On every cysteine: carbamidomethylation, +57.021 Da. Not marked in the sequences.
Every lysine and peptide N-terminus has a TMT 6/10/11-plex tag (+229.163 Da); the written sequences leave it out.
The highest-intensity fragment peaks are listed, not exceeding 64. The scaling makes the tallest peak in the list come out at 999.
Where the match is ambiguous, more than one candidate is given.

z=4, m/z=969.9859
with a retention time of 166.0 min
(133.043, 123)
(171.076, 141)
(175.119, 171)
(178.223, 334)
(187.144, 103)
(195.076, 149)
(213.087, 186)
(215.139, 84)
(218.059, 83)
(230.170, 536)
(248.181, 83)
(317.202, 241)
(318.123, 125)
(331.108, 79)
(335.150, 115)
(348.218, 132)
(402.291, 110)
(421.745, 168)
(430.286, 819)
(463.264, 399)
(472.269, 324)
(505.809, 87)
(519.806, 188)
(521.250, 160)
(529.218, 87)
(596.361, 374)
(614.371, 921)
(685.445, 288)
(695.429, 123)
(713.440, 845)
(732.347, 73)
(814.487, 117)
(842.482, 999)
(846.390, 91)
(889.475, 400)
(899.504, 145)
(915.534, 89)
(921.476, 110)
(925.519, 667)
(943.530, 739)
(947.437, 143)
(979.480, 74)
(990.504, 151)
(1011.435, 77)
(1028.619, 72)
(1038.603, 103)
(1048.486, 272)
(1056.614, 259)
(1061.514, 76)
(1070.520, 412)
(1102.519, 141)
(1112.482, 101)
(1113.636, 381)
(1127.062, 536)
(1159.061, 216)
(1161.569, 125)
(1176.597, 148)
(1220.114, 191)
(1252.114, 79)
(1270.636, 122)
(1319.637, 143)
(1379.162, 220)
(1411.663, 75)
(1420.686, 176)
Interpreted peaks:
175.119 y(1) +R
335.150 y(2) +C
521.250 y(4) +SV
1011.435 y(8)
1112.482 y(9) +T
921.476 y(14)^2
1102.519 y(17)^2 +CSD
1159.061 y(18)^2 +I
1252.114 y(20)^2 +SV
317.202 b(1) +S
430.286 b(2) +L
614.371 b(4) +PS
713.440 b(5) +V
842.482 b(6) +E
943.530 b(7) +T
1056.614 b(8) +L
1113.636 b(9) +G
318.123 y(2)-17
732.347 y(6)-64
846.390 y(7)-64
947.437 y(8)-64
1048.486 y(9)-64
1161.569 y(10)-64
1319.637 y(12)-64
1420.686 y(13)-64
889.475 y(14)-64^2
1070.520 y(17)-64^2
1127.062 y(18)-64^2
1220.114 y(20)-64^2
596.361 b(4)-18
695.429 b(5)-18
925.519 b(7)-18
1038.603 b(8)-18
402.291 a(2)
685.445 a(5)
814.487 a(6)
915.534 a(7)
1028.619 a(8)
187.144 internal TL-28
215.139 internal TL
218.059 internal GC
133.043 imm C(cam)
230.170 whole tag
Proposed peptide: SLPSVETLGCTSVICSDKTGTLTTNQM[Oxidation]SVCR
Conf.: 0.99
Other candidates: -
Mods: oxidation on M27; Elemental formula: C153[13C]8H276N42[15N]2O57S4; Calculated monoisotopic mass: 3875.9143 Da; Matched intensity: 78%; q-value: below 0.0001; Precursor neutral mass: 3875.914 Da

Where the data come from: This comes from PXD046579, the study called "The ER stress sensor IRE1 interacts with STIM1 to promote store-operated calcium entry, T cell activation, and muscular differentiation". Sample organism: Mus musculus. Experimental condition: strain: mouse embryonic fibroblasts; material: cells; medium: 25 mM glucose medium; extract: Fe-NTA phosphopeptide enrichment; mixed genotypes: IRE1 knockout and IRE1 knockout with IRE1-HA re-expression. The protein sample was treated with trypsin for digestion. These are HCD spectra acquired on Orbitrap Fusion Lumos.